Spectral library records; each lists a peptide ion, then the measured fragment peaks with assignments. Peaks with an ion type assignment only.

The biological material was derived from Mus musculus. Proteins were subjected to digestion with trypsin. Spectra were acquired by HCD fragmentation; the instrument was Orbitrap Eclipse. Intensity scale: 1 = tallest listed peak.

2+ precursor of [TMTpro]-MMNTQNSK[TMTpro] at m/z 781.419
#1 305.214|0.974 "intact tag"
#2 408.260|0.526 "a1"
#3 436.255|1.000 "b1"
#4 451.320|0.676 "y1"
#5 538.351|0.421 "y2"
#6 539.301|0.230 "a2"
#7 567.295|0.417 "b2"
#8 635.372|0.137 "y3-NH3"
#9 652.393|0.284 "y3"
#10 653.339|0.163 "a3"
#11 681.338|0.489 "b3"
#12 764.380|0.175 "b4-H2O"
#13 881.504|0.182 "y5"
#14 910.443|0.195 "b5"
#15 1024.491|0.133 "b6"
#16 1126.581|0.164 "y7"
Estimated probability: 99%

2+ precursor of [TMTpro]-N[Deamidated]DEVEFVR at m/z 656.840
#1 120.081|0.181 "Imm-F"
#2 158.092|0.084 "y1-NH3"
#3 175.119|0.645 "y1"
#4 229.118|0.065 "EV internal"
#5 245.077|0.055 "DE internal"
#6 257.161|0.072 "y2-NH3"
#7 274.187|0.059 "y2"
#8 305.215|0.224 "intact tag"
#9 404.229|0.094 "y3-NH3"
#10 420.241|0.255 "b1"
#11 421.256|0.351 "y3"
#12 535.268|0.177 "b2"
#13 550.298|0.054 "y4"
#14 649.367|0.290 "y5"
#15 664.310|0.256 "b3"
#16 760.398|0.063 "y6-H2O"
#17 763.379|0.175 "b4"
#18 778.409|0.615 "y6"
#19 864.428|0.049 "a5"
#20 892.421|0.405 "b5"
#21 893.435|1.000 "y7"
#22 1011.497|0.057 "a6"
#23 1039.489|0.133 "b6"
Estimated probability: 99%

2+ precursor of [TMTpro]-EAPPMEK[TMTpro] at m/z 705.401
#1 141.102|0.037 "AP-CO internal"
#2 169.097|0.041 "AP internal"
#3 266.150|0.031 "APP internal"
#4 305.214|0.301 "intact tag"
#5 326.153|0.043 "PPM internal"
#6 358.143|0.028 "PME internal"
#7 404.731|0.030 "y4++"
#8 406.262|0.218 "a1"
#9 434.257|0.874 "b1"
#10 451.319|0.403 "y1"
#11 453.257|0.108 "y5++"
#12 455.195|0.124 "PPME internal"
#13 477.299|0.160 "a2"
#14 505.294|0.627 "b2"
#15 562.352|0.029 "y2-H2O"
#16 580.362|0.229 "y2"
#17 602.347|0.119 "b3"
#18 711.402|0.116 "y3"
#19 808.455|0.450 "y4"
#20 830.441|0.069 "b5"
#21 887.495|0.046 "y5-H2O"
#22 905.508|1.000 "y5"
#23 959.482|0.090 "b6"
#24 976.544|0.189 "y6"
Estimated probability: 99%

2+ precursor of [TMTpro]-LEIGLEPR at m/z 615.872
#1 112.087|0.020 "Imm-R-NH3"
#2 158.092|0.058 "y1-NH3"
#3 175.119|0.178 "y1"
#4 254.161|0.026 "y2-H2O"
#5 255.145|0.250 "y2-NH3"
#6 272.172|1.000 "y2"
#7 300.156|0.021 "EIG internal"
#8 305.215|0.102 "intact tag"
#9 390.304|0.056 "a1"
#10 418.298|0.119 "b1"
#11 514.298|0.018 "y4"
#12 519.346|0.035 "a2"
#13 547.341|0.185 "b2"
#14 571.320|0.055 "y5"
#15 606.868|0.019 "parent-H2O++"
#16 660.425|0.071 "b3"
#17 684.404|0.176 "y6"
#18 717.447|0.231 "b4"
#19 802.536|0.037 "a5"
#20 813.446|0.053 "y7"
#21 830.531|0.128 "b5"
#22 931.579|0.021 "a6"
#23 959.573|0.171 "b6"
Estimated probability: 99%